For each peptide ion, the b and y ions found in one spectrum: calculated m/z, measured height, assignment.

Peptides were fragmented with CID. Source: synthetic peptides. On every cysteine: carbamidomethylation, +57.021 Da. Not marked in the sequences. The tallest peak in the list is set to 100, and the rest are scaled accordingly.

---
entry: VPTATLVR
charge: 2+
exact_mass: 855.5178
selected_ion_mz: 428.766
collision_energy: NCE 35
x: [175.119, 197.128, 274.187, 280.182, 298.176, 330.706, 369.213, 379.232, 387.271, 470.261, 488.319, 559.356, 583.345, 660.404, 682.413, 757.457]
height: [3, 10, 2, 1, 3, 3, 3, 100, 2, 1, 11, 8, 1, 28, 1, 6]
assignment: ["y1", "b2", "y2", "y5^2+", "b3", "y6^2+", "b4", "y7^2+", "y3", "b5", "y4", "y5", "b6", "y6", "b7", "y7"]

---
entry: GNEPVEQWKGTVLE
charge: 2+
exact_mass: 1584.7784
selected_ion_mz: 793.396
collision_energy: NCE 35
x: [261.145, 301.114, 360.213, 398.167, 461.261, 497.235, 518.282, 534.759, 563.270, 594.817, 613.794, 626.278, 643.343, 646.377, 663.328, 707.864, 719.870, 754.337, 764.886, 832.456, 940.416, 960.515, 1068.511, 1089.557, 1125.532, 1188.626, 1226.580, 1285.679, 1325.648, 1414.721, 1438.733]
height: [19, 6, 3, 1, 1, 8, 4, 1, 1, 1, 2, 14, 100, 37, 28, 16, 80, 18, 1, 33, 18, 21, 15, 26, 4, 3, 16, 33, 56, 1, 1]
assignment: ["y2", "b3", "y3", "b4", "y4", "b5", "y5", "b9^2+", "b10^2+", "y10^2+", "b11^2+", "b6", "y11^2+", "y6", "b12^2+", "y12^2+", "b13^2+", "b7", "y13^2+", "y7", "b8", "y8", "b9", "y9", "b10", "y10", "b11", "y11", "b12", "y12", "b13"]

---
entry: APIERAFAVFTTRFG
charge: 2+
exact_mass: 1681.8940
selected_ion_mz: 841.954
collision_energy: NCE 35
x: [282.181, 379.209, 393.219, 411.224, 414.224, 478.272, 480.257, 523.277, 567.325, 581.304, 602.330, 636.846, 638.362, 701.367, 728.373, 730.904, 785.430, 804.438, 806.436, 827.441, 856.468, 898.478, 955.536, 1045.547, 1102.604, 1116.584, 1203.652, 1272.685, 1304.700, 1401.727, 1460.801, 1514.811]
height: [4, 5, 3, 6, 2, 3, 8, 5, 17, 14, 2, 100, 11, 10, 33, 79, 16, 39, 18, 21, 9, 25, 41, 27, 32, 47, 13, 1, 4, 1, 1, 1]
assignment: ["b3", "y3", "b7^2+", "b4", "y7^2+", "b9^2+", "y4", "y9^2+", "b5", "y5", "b11^2+", "y11^2+", "b6", "y12^2+", "y6", "b13^2+", "b7", "b14^2+", "y14^2+", "y7", "b8", "y8", "b9", "y9", "b10", "y10", "b11", "y11", "b12", "y12", "b13", "y13"]